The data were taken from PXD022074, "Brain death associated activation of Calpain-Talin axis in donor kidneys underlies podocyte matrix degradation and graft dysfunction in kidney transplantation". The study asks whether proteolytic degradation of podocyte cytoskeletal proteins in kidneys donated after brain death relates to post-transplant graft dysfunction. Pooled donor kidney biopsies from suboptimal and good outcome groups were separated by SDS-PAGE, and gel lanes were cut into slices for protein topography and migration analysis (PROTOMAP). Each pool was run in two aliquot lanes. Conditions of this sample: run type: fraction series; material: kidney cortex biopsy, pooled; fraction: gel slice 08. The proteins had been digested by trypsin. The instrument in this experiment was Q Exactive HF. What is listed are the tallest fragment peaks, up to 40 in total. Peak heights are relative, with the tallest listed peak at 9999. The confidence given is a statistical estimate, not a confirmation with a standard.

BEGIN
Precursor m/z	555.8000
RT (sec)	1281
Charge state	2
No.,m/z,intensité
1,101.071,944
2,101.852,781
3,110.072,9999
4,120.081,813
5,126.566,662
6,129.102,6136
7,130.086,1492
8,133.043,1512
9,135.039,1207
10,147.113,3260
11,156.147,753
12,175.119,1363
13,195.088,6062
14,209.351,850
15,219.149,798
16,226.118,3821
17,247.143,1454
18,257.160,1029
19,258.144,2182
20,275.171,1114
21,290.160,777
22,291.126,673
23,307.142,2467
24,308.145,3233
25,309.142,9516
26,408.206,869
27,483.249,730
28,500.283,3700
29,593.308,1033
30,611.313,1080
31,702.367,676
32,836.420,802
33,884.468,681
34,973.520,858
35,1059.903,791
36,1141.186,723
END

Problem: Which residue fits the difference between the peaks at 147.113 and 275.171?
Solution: The gap comes to 128.058. The residue that fits is glutamine (Q), residue mass 128.059.

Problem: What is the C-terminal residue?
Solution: Lysine (K)

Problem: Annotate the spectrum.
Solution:
147.113,y1
275.171,y2
500.283,y4
702.367,y6
973.520,y9
195.088,b2
611.313,b6
836.420,b8
129.102,y1-H2O
130.086,y1-NH3
257.160,y2-H2O
258.144,y2-NH3
483.249,y4-NH3
290.160,b3-H2O
593.308,b6-H2O
226.118,internal PQ
101.071,immonium Q
110.072,immonium H

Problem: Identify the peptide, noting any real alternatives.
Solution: HGLTTTPQQK - 0.99

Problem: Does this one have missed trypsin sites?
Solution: No.